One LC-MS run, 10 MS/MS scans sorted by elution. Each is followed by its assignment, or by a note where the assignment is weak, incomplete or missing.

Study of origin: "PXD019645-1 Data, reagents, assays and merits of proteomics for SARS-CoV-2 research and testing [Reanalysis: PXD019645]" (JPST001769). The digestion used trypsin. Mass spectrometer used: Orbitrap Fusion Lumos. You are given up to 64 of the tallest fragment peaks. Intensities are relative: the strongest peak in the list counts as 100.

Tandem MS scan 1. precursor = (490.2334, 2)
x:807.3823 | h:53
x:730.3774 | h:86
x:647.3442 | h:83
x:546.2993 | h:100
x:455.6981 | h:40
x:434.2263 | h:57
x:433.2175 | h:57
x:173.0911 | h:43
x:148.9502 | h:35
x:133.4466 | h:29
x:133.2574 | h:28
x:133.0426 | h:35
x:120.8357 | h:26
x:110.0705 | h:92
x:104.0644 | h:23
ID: ATC[Carbamidomethyl]TLSGNR
Confidence in the match: probable
Chemical formula: C37H66N14O15S
Cleavages seen: 4 of 8
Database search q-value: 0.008
Order not shown by the fragments: A1-T2, S6-R9
Identified fragments:
imm(C(cam))	133.0426
b2	173.0911
y4	433.2175
y5	546.2993
y6	647.3442
y7	807.3823

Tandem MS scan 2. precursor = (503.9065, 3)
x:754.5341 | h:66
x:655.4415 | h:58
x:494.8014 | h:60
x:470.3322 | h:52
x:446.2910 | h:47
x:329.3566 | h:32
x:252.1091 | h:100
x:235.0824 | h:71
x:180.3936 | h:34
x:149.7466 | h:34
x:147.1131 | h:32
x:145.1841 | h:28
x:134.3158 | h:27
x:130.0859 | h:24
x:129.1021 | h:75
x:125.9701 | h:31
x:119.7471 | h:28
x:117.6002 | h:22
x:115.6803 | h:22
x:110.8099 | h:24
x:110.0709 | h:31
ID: none found

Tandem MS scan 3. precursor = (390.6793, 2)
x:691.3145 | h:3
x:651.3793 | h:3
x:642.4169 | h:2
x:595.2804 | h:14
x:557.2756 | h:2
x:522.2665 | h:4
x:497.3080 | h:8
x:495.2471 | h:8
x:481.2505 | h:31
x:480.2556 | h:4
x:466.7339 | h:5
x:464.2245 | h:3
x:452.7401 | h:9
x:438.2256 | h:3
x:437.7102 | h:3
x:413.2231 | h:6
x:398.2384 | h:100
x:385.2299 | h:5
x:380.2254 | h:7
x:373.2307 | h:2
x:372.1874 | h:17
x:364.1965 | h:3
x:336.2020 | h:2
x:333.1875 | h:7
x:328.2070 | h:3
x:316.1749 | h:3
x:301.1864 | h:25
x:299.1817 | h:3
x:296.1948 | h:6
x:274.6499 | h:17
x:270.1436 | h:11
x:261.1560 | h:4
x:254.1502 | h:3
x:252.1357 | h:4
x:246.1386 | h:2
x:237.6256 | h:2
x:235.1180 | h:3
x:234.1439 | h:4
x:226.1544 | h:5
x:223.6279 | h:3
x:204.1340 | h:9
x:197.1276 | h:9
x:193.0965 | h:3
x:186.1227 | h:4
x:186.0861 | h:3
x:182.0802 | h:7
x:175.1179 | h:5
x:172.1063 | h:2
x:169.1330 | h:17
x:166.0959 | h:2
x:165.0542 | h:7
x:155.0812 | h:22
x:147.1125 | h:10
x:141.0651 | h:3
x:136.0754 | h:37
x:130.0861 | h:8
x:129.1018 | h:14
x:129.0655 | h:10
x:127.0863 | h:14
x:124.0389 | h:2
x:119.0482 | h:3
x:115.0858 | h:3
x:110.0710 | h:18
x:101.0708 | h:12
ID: QGMMSAR
Confidence in the match: possible
Identified fragments:
a1	101.0708
y1	175.1179
b2	186.0861
y3	333.1875
y4	464.2245

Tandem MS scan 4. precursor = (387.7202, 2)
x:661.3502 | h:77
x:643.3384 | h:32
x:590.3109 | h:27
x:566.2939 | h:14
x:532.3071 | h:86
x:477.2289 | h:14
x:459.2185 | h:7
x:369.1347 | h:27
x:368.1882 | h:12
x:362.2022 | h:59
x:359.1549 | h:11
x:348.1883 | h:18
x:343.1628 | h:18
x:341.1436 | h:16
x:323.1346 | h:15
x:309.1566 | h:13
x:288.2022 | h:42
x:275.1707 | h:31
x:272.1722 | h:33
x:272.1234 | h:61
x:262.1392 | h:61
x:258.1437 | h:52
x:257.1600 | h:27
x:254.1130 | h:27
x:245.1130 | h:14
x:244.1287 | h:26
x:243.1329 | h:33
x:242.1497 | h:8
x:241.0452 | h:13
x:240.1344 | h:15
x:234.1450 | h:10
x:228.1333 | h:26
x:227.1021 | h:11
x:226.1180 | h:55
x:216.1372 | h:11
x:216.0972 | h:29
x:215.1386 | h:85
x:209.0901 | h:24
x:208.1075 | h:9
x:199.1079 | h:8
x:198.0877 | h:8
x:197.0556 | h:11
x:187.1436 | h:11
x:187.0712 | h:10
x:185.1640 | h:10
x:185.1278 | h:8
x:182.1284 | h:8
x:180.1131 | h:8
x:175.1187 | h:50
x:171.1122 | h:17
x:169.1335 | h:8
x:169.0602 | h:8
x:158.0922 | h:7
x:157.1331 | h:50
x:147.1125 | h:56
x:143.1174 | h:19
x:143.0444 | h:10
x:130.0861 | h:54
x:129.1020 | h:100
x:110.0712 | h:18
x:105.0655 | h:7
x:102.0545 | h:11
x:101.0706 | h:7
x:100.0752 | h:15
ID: no peptide assigned

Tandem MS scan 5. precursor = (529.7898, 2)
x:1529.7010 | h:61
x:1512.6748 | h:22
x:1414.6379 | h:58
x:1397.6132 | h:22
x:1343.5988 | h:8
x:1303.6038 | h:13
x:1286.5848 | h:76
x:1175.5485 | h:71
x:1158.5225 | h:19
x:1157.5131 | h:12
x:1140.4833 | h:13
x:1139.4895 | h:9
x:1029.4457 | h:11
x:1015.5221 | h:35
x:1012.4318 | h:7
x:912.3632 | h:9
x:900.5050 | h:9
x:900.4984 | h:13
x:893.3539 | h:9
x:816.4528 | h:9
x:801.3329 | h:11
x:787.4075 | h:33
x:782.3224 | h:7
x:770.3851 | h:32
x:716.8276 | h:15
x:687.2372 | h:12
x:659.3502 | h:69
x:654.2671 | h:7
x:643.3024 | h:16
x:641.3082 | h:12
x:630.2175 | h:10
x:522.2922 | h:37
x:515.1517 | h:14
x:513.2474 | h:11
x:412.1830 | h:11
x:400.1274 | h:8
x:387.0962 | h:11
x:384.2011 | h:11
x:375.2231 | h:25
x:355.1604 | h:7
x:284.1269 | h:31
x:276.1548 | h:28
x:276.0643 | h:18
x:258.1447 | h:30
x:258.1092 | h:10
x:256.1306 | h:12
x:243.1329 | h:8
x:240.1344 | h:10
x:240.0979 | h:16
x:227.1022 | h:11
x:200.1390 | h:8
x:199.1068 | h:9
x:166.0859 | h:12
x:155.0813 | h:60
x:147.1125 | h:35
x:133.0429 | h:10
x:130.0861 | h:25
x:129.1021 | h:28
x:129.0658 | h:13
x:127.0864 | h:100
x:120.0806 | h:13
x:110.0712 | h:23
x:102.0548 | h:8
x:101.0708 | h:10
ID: unknown

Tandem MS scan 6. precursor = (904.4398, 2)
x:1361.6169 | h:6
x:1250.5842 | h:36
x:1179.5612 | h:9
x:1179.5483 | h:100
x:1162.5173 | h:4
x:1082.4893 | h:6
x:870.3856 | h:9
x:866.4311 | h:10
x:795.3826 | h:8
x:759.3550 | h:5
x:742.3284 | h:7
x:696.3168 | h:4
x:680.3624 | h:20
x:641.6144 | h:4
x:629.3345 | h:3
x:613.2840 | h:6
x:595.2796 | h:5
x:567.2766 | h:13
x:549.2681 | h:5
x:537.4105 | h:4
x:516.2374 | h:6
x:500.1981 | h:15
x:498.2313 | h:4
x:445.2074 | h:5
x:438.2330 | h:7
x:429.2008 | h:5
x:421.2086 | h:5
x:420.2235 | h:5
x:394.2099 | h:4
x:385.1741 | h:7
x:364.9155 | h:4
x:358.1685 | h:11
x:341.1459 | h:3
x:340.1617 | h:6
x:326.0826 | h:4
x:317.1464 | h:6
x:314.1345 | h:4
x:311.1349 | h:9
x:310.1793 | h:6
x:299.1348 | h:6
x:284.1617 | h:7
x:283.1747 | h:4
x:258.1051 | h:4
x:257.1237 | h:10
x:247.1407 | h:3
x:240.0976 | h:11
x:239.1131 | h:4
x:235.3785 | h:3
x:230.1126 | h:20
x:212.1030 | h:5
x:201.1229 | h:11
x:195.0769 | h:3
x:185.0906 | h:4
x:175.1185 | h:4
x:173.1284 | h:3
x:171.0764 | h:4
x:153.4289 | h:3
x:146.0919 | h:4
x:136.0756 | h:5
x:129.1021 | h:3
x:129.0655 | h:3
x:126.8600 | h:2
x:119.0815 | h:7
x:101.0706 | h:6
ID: unassigned

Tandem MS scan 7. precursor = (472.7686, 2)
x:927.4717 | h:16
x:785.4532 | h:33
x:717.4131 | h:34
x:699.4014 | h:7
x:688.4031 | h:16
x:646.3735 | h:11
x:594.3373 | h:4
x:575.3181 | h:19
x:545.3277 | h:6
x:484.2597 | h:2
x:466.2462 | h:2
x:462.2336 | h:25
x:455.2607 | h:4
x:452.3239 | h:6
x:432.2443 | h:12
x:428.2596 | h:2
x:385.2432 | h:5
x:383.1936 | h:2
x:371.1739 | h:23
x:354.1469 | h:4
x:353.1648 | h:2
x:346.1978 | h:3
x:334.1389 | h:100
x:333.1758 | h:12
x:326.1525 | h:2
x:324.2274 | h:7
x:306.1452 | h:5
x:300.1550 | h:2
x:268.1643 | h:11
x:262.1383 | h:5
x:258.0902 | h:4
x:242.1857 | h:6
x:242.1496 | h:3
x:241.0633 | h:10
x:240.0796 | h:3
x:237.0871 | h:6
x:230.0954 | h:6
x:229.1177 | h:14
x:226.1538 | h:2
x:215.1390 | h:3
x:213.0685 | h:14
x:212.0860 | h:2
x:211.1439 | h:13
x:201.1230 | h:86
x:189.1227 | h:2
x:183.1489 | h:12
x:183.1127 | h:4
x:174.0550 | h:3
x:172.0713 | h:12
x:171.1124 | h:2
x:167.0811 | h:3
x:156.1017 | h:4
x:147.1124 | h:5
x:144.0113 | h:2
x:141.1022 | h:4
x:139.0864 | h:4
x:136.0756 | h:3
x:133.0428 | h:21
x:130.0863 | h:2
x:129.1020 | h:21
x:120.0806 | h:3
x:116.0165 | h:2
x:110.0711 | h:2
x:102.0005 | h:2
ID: none found

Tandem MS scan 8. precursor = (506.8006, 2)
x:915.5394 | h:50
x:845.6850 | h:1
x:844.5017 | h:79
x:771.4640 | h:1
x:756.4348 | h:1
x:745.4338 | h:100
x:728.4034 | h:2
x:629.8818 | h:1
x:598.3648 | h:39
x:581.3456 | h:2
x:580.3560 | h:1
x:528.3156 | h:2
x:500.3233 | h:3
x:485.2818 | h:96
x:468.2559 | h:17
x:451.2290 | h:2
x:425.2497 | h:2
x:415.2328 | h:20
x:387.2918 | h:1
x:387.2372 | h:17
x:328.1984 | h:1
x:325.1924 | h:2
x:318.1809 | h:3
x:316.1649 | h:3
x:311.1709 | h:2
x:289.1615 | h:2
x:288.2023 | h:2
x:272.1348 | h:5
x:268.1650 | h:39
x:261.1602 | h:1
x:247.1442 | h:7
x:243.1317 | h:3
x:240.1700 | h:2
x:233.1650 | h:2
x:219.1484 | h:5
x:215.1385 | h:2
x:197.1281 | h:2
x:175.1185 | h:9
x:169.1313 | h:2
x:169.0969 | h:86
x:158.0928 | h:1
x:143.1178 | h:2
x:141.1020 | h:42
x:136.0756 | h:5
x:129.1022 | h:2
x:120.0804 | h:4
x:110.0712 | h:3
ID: no reliable match

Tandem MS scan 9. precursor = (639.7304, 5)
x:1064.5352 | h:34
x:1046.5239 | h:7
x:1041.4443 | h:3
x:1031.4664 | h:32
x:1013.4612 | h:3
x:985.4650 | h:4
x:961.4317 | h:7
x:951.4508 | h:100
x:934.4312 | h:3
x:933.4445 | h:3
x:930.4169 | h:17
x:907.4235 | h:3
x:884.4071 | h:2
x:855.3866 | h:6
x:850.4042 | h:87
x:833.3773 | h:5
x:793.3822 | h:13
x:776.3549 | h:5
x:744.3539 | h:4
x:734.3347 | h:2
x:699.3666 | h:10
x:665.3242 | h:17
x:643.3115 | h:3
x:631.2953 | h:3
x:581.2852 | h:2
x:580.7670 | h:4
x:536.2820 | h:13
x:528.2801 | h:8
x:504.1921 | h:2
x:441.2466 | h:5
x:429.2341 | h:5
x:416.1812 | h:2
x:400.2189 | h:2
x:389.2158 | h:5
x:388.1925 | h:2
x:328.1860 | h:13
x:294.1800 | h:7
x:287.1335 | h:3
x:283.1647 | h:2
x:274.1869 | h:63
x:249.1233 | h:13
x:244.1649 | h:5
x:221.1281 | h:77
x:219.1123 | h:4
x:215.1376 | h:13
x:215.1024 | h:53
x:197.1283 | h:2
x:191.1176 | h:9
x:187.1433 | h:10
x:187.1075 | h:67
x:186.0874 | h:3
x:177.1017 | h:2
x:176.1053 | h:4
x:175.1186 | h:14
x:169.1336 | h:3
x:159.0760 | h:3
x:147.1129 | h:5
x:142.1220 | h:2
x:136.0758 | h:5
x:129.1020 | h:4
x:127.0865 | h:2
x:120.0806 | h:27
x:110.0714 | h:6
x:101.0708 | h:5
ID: no peptide assigned

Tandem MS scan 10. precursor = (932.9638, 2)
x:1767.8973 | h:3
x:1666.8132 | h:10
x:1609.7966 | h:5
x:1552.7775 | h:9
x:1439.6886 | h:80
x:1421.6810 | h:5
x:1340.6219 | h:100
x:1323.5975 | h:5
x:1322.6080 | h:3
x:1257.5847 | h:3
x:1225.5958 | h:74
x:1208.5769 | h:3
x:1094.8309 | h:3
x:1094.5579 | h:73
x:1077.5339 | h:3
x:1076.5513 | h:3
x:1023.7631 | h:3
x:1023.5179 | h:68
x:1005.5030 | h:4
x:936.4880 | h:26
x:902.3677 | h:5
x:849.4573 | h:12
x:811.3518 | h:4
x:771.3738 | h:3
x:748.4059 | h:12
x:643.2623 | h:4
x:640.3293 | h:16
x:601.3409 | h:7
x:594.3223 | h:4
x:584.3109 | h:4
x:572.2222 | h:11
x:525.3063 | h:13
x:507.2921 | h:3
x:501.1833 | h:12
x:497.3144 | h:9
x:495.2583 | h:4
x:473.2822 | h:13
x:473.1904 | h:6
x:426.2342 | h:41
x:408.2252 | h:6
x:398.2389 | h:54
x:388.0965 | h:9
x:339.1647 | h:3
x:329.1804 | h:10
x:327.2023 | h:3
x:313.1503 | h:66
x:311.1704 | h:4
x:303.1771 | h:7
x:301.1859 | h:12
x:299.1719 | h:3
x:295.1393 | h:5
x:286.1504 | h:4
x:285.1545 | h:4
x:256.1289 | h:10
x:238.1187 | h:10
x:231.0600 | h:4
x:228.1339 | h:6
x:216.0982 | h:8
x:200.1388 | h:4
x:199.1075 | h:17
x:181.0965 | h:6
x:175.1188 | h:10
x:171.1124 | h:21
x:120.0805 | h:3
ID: no confident match